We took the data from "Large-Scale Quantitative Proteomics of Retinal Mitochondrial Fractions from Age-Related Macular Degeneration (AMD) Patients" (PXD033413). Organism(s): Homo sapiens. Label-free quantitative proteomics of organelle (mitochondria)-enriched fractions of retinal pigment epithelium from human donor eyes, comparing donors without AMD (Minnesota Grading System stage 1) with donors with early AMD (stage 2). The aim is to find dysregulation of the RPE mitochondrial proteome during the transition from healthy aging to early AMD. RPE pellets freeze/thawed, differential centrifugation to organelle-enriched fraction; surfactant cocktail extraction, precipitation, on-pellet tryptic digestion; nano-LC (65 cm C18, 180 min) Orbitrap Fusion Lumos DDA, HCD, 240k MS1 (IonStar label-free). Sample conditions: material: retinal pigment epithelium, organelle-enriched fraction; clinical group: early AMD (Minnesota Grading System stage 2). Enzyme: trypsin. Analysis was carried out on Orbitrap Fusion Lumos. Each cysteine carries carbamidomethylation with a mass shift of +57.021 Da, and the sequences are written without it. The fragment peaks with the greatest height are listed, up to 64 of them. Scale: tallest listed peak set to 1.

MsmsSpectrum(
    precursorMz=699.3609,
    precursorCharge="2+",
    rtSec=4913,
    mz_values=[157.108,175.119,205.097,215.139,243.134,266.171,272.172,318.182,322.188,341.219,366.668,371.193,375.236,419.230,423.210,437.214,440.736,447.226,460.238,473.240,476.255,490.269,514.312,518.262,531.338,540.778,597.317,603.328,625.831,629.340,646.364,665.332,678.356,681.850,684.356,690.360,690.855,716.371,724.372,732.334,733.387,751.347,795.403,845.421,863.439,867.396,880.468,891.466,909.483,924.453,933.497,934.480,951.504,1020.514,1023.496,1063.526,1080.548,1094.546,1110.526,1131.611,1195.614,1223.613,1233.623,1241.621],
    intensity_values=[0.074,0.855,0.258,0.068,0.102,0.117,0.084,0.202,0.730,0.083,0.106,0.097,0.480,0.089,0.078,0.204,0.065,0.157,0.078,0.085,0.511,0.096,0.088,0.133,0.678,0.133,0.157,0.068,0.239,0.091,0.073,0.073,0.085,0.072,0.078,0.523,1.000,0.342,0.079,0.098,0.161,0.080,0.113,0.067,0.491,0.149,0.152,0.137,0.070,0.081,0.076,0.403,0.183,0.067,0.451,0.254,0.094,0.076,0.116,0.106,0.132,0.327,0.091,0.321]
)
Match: FGLEAFSDSLRR (99%)
Molecular formula: C62H96N18O19
Calculated monoisotopic mass: 1396.7099 Da
Mass error: -1.9 ppm
Intensity explained: 66%
Bond coverage: 9 of 11
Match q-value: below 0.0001
Source protein: Retinol dehydrogenase 5 (RDH5, Q92781)
Species: Homo sapiens
Measured neutral mass: 1396.707 Da
Peak identities: y1 175.12; y4 531.34; y5 646.36; y7 880.47; y7(2+) 440.74; y8 951.50; y8(2+) 476.26; y9 1080.55; y9(2+) 540.78; y10(2+) 597.32; y11(2+) 625.83; b2 205.10; b3 318.18; b4 447.23; b5 518.26; b6 665.33; b8 867.40; b11 1223.61; y1-H2O 157.11; y4-NH3 514.31; y5-NH3 629.34; y6-NH3 716.37; y7-NH3 863.44; y8-H2O 933.50; y8-NH3 934.48; y9-NH3 1063.53; y11-NH3 1233.62; a4 419.23; a5 490.27; a11 1195.61; parent-H2O(2+) 690.36; parent-NH3(2+) 690.86; internal-LE-CO 215.14; internal-LE 243.13; internal-GLEA 371.19